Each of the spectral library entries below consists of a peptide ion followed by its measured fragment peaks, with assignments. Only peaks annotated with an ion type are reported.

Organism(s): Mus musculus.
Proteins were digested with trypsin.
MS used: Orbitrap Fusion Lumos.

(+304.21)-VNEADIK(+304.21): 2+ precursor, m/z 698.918
* [305.214,0.624] = intact tag
* [376.288,0.400] = a1+
* [404.283,1.000] = b1+
* [430.154,0.047] = int(NEAD)
* [451.320,0.640] = y1+
* [564.404,0.532] = y2+
* [619.374,0.088] = a3+
* [647.368,0.259] = b3+
* [679.432,0.175] = y3+
* [718.404,0.149] = b4+
* [750.467,0.146] = y4+
* [833.432,0.846] = b5+
* [879.511,0.071] = y5+
* [918.521,0.056] = a6+
* [946.515,0.222] = b6+
* [993.553,0.272] = y6+
Confidence: very strong

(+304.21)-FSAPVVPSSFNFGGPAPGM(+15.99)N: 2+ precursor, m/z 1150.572
* [155.081,0.115] = int(GP)
* [169.097,0.026] = int(AP)
* [197.128,0.025] = int(PV)
* [205.064,0.092] = int(GM(+15.99))
* [216.097,0.046] = y2-CH4SO+
* [262.085,0.025] = y2-H2O+
* [273.119,0.044] = y3-CH4SO+
* [280.096,0.166] = y2+
* [283.139,0.022] = int(GGPA)
* [302.117,0.288] = int(PGM(+15.99))
* [305.214,0.105] = intact tag
* [337.117,0.102] = y3+
* [370.172,0.377] = y4-CH4SO+
* [416.159,0.051] = y4-H2O+
* [417.143,0.197] = y4-NH3+
* [424.288,0.057] = a1+
* [434.170,1.000] = y4+
* [452.282,0.200] = b1+
* [470.205,0.026] = int(PAPGM(+15.99))
* [533.236,0.034] = int(PSSFN)
* [539.314,0.209] = b2+
* [582.356,0.106] = a3+
* [592.340,0.102] = b3-H2O+
* [602.259,0.070] = y6+
* [610.351,0.577] = b3+
* [659.279,0.040] = y7+
* [680.302,0.043] = int(PSSFNF)
* [707.403,0.094] = b4+
* [716.303,0.024] = y8+
* [778.478,0.103] = a5+
* [806.473,0.530] = b5+
* [877.544,0.095] = a6+
* [905.540,0.520] = b6+
Confidence: very strong

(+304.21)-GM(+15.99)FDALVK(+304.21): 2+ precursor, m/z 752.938
* [120.080,0.087] = imm F
* [305.213,0.393] = intact tag
* [362.235,0.130] = b1+
* [451.318,1.000] = y1+
* [550.386,0.331] = y2+
* [592.342,0.076] = b3-CH4SO+
* [663.470,0.135] = y3+
* [707.364,0.449] = b4-CH4SO+
* [734.506,0.501] = y4+
* [771.365,0.227] = b4+
* [778.402,0.254] = b5-CH4SO+
* [842.397,0.130] = b5+
* [891.484,0.415] = b6-CH4SO+
* [955.482,0.163] = b6+
* [990.553,0.413] = b7-CH4SO+
* [996.601,0.126] = y6+
* [1054.552,0.181] = b7+
Confidence: very strong

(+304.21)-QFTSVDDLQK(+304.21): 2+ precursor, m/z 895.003
* [305.214,0.438] = intact tag
* [451.320,0.857] = y1+
* [562.353,0.148] = y2-NH3+
* [579.378,0.368] = y2+
* [692.462,0.588] = y3+
* [807.481,0.262] = y4+
* [886.493,0.100] = p-NH3++
* [982.516,0.160] = b6+
* [1097.542,1.000] = b7+
* [1210.624,0.177] = b8+
* [1338.684,0.154] = b9+
Confidence: very strong

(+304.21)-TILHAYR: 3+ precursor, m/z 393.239
* [110.071,0.890] = imm H
* [111.073,0.061] = imm H isotope
* [112.087,0.045] = imm R-NH3
* [136.075,0.094] = imm Y
* [158.092,0.077] = y1-NH3+
* [175.118,0.473] = y1+
* [181.108,0.075] = int(HA-CO)
* [207.112,0.115] = int(AY-CO)
* [209.103,0.248] = int(HA)
* [235.106,0.077] = int(AY)
* [251.149,0.065] = int(LH)
* [305.214,0.209] = intact tag
* [321.155,0.108] = y2-NH3+
* [322.186,0.052] = int(LHA)
* [338.181,0.175] = y2+
* [372.164,0.047] = int(HAY)
* [378.266,0.140] = a1+
* [406.261,1.000] = b1+
* [409.219,0.628] = y3+
* [491.350,0.172] = a2+
* [501.335,0.124] = b2-H2O+
* [519.345,0.490] = b2+
* [529.251,0.108] = y4-NH3+
* [546.277,0.862] = y4+
* [604.433,0.044] = a3+
* [632.428,0.163] = b3+
* [659.361,0.201] = y5+
* [772.445,0.081] = y6+
Confidence: very strong